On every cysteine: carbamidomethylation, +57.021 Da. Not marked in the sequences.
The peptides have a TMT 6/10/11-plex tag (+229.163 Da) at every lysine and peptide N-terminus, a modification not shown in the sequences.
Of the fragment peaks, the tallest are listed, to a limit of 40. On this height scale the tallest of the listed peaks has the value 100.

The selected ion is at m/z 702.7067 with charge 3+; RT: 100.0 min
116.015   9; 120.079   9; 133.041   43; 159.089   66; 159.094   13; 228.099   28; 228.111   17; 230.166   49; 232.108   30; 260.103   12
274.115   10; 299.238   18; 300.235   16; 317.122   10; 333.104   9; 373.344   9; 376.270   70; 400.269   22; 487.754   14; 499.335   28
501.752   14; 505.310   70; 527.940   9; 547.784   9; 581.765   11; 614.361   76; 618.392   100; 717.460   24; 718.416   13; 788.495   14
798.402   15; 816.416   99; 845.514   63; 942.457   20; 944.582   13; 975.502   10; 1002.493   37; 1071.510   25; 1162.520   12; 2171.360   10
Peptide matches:
1. GLVDSN[Deamidated]WCVGAVLEK 0.98
Modifications: deamidation on N6; Monoisotopic mass: 2105.1233 Da; Intensity explained: 76%; Backbone bonds with an ion: 12 of 14; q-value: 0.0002; Organism: Mus musculus
Labelled peaks:
m/z 133.041: imm. C(cam)
m/z 159.089: imm. W
m/z 230.166: cleaved tag
m/z 232.108: internal CV-28
m/z 260.103: internal CV
m/z 317.122: internal CVG
m/z 376.270: y1
m/z 400.269: b2
m/z 499.335: b3
m/z 505.310: y2
m/z 614.361: b4
m/z 618.392: y3
m/z 717.460: y4
m/z 788.495: y5
m/z 798.402: b6-18
m/z 816.416: b6
m/z 845.514: y6
m/z 944.582: y7
m/z 1002.493: b7
m/z 1162.520: b8

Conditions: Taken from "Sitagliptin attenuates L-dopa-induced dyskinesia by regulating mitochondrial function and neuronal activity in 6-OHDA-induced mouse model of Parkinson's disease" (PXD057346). The specimen is from Mus musculus. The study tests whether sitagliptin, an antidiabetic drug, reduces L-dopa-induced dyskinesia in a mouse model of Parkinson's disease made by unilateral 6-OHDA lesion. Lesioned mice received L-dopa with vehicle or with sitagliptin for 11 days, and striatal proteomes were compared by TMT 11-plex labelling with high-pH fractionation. Sample details: run type: fraction series; material: striatum; mixed conditions: vehicle + L-dopa and sitagliptin + L-dopa; fraction: fraction 03. Enzyme: trypsin. Instrument used: Orbitrap Exploris 240. Fragmentation used: HCD.